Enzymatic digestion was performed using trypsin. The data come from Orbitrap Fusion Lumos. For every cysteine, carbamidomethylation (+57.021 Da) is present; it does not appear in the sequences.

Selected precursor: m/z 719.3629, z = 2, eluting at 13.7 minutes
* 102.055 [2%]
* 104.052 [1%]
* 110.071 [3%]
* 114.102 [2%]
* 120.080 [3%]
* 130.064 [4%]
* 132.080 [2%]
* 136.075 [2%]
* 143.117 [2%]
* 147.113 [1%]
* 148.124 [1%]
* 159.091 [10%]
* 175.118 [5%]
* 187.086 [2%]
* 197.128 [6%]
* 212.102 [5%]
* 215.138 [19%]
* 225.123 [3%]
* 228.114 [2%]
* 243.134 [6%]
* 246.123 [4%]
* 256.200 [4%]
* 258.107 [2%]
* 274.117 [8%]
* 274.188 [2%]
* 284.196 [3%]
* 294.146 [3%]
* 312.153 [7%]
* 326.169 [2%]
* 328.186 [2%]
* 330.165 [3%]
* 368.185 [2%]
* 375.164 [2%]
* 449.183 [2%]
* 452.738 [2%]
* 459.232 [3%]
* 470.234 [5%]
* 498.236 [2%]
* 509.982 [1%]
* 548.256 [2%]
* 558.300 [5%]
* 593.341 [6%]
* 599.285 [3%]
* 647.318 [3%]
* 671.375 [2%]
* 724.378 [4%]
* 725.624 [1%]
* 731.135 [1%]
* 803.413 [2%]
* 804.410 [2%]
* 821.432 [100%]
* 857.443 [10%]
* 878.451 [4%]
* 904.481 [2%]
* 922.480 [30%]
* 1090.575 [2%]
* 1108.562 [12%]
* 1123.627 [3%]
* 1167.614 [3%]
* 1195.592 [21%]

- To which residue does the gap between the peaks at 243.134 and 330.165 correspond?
  With a residue mass of 87.032, serine (S) matches the gap of 87.031.

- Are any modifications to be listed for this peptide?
  No, nothing to report.

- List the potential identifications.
  1) ELSWTPMGYVVR, probability 99%

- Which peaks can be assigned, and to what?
  102.055 -> a1, 104.052 -> imm. M, 136.075 -> imm. Y, 159.091 -> imm. W, 175.118 -> y1, 215.138 -> a2, 225.123 -> b2-H2O, 243.134 -> b2, 246.123 -> internal SW-CO, 274.117 -> internal SW, 274.188 -> y2, 312.153 -> b3-H2O, 330.165 -> b3, 375.164 -> internal SWT, 449.183 -> internal PMGY, 452.738 -> y8-H2O^2, 498.236 -> b4-H2O, 548.256 -> internal PMGYV, 593.341 -> y5, 599.285 -> b5-H2O, 647.318 -> internal PMGYVV, 724.378 -> y6, 804.410 -> y7-NH3, 821.432 -> y7, 904.481 -> y8-H2O, 922.480 -> y8, 1108.562 -> y9, 1195.592 -> y10

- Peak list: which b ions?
  b2 and b3.

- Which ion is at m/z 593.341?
  The signal at m/z 593.341 corresponds to y5, namely the last 5 residues (GYVVR), charge 1+.